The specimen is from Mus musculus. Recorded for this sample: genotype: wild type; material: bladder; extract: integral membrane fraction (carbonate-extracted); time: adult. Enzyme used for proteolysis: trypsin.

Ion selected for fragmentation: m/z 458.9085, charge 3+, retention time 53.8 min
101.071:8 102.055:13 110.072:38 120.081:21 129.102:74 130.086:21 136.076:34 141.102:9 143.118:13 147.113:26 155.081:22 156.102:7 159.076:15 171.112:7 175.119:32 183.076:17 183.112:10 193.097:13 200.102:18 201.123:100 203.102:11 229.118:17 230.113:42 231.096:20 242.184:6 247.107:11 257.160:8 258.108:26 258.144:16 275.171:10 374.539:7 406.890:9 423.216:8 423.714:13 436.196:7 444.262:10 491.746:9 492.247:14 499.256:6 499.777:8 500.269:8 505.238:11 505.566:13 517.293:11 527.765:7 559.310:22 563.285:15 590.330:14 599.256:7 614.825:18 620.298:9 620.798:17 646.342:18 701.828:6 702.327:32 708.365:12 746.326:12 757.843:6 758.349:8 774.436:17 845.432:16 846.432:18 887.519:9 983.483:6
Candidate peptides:
* AE(+57.02)TELKELEQK (prob. 0.40)
* (+57.02)-AETELKELEQK (prob. 0.30)
* something unlisted (prob. 0.30)
The peaks do not settle the modification site.
Peaks accounted for, taking the likeliest candidate:
129.102 → y1-H2O
230.113 → a2
147.113 → y1
258.108 → b2
559.310 → y9^2+
130.086 → y1-NH3
646.342 → y5
774.436 → y6
258.144 → y2-NH3
102.055 → E immonium
517.293 → y4
275.171 → y2
444.262 → y7^2+
887.519 → y7
257.160 → y2-H2O
101.071 → Q immonium
500.269 → y4-NH3
499.777 → y8-H2O^2+